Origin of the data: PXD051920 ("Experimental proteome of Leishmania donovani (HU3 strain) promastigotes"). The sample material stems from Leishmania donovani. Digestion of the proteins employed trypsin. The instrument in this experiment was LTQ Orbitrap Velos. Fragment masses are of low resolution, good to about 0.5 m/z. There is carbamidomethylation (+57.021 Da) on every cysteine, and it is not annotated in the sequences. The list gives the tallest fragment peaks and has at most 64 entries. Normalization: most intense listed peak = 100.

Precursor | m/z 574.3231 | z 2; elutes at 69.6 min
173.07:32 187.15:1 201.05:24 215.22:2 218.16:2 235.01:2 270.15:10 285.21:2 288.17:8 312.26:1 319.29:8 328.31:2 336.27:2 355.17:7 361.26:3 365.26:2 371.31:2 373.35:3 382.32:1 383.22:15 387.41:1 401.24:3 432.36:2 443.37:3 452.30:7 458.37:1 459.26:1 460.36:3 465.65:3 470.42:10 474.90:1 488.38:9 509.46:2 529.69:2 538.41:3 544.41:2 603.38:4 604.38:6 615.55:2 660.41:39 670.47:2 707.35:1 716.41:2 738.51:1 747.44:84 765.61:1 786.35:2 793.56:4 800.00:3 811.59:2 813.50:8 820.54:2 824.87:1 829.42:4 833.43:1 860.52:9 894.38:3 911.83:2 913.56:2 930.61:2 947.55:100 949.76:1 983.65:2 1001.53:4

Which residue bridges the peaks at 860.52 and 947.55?
Gap 87.03: serine (S), residue mass 87.03.

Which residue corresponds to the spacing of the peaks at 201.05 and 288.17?
The two peaks differ by 87.12; this matches serine (S), residue mass 87.03.

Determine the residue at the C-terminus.
Residue: lysine (K).

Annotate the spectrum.
y(3) +TAK 319.29
y(6) +NGI 603.38
y(7) +G 660.41
y(8) +S 747.44
y(9) +I 860.52
y(10) +S 947.55
b(2) +TV 201.05
b(3) +S 288.17
b(4) +I 401.24
b(5) +S 488.38
b(9) 829.42
b(11) +TA 1001.53
b(3)-H2O 270.15
b(4)-H2O 383.22
b(5)-H2O 470.42
b(10)-NH3 913.56
b(11)-H2O 983.65
a(2) 173.07
a(4) 373.35
a(5) 460.36

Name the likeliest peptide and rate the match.
TVSISGNGITAK
How sure: confident

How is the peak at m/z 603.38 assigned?
Assignment for m/z 603.38: y(6), i.e. the last 6 residues (NGITAK), charge 1+.